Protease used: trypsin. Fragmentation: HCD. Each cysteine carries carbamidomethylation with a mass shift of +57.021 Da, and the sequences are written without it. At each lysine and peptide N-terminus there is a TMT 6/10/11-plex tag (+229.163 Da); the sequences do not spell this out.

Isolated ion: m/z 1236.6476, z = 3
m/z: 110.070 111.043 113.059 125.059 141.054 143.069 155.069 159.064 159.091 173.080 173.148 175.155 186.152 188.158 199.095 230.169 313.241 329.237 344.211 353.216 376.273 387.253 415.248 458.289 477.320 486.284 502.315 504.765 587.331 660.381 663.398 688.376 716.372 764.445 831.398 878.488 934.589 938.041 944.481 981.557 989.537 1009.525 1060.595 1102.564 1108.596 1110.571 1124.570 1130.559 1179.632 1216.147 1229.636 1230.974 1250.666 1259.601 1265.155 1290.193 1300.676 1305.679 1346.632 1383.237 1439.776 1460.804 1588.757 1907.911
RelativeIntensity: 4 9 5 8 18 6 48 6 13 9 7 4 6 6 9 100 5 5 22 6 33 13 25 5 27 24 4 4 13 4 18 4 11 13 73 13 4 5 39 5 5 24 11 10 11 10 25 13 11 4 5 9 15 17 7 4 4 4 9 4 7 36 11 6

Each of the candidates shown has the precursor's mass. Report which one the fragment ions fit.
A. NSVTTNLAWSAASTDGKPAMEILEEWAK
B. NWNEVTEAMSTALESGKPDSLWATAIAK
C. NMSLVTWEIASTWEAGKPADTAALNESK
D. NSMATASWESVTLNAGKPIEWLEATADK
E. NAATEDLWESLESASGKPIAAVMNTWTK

E, that is, NAATEDLWESLESASGKPIAAVMNTWTK. Matches (b and y ions) = 2 for A, 2 for B, 2 for C, 3 for D and 28 for E.

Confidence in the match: very strong
Annotation:
159.09: imm(W)
230.17: whole tag
344.21: b1
353.22: int PIAA
376.27: y1
387.25: a2
415.25: b2
458.29: a3
477.32: y2
486.28: b3
502.32: int SGK
587.33: b4
663.40: y3
688.38: a5
716.37: b5
764.45: y4
831.40: b6
878.49: y5
938.04: y13++
944.48: b7
981.56: y14++
1009.53: y6
1060.60: y16++
1102.56: a8
1108.60: y7
1124.57: b17++
1130.56: b8
1179.63: y8
1229.64: b19++
1230.97: precursor-NH3+++
1250.67: y9
1259.60: b9
1265.16: b20++
1300.68: b21++
1346.63: b10
1460.80: y11
1588.76: b12